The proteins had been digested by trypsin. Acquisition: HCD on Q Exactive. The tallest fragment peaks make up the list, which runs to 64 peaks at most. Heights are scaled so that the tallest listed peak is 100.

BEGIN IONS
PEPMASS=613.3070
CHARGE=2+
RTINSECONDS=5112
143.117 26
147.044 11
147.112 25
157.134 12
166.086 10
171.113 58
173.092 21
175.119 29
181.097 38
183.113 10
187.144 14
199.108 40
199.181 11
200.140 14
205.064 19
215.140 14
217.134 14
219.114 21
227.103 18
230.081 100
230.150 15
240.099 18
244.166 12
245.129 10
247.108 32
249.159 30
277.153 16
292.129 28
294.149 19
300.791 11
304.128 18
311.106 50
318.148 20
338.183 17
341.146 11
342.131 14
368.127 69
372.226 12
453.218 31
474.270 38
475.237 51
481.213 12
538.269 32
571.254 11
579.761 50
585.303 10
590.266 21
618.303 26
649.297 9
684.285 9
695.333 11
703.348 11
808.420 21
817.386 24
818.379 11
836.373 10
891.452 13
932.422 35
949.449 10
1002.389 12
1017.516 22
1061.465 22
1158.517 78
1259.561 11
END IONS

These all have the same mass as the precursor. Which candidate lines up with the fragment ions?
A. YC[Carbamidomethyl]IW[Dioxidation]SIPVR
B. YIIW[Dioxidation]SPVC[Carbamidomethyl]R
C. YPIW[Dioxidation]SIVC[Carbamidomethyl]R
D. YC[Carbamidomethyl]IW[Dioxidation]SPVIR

B

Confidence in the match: 0.90
Matched peaks: y1 at 175.12; a2 at 249.16; b2 at 277.15; b3-H2O at 372.23; y7++ at 475.24; y5 at 618.30; b5 at 695.33; y6 at 836.37; b7 at 891.45; y7-NH3 at 932.42; y7 at 949.45